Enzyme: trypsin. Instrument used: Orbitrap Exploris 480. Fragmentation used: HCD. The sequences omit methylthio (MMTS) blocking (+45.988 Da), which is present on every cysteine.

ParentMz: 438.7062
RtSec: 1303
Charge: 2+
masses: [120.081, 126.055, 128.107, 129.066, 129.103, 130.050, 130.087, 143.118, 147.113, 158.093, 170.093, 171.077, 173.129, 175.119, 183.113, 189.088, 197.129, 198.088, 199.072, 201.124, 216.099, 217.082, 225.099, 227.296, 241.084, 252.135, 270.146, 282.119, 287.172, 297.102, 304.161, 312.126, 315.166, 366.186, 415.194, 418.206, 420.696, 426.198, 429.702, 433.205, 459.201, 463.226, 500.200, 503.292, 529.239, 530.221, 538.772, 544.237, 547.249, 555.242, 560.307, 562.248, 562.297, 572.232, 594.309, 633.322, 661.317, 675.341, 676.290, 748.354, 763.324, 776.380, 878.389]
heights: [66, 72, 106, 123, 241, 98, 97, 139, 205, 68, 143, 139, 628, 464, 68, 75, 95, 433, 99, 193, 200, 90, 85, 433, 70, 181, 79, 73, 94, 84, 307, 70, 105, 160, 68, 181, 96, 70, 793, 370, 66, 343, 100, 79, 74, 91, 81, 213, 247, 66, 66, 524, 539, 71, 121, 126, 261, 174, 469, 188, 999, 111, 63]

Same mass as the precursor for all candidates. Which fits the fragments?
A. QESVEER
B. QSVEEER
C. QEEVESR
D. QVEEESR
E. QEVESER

The answer is B, QSVEEER. Matched b and y ions stand at 4 for A, 8 for B, 2 for C, 2 for D and 3 for E.

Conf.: 99%
Fragment matches:
* 175.119 = y1 +R
* 304.161 = y2 +E
* 433.205 = y3 +E
* 562.248 = y4 +E
* 661.317 = y5 +V
* 748.354 = y6 +S
* 216.099 = b2 +QS
* 315.166 = b3 +V
* 158.093 = y1-NH3
* 415.194 = y3-H2O
* 544.237 = y4-H2O
* 198.088 = b2-H2O
* 199.072 = b2-NH3
* 426.198 = b4-H2O
* 555.242 = b5-H2O
* 287.172 = a3
* 429.702 = parent-H2O++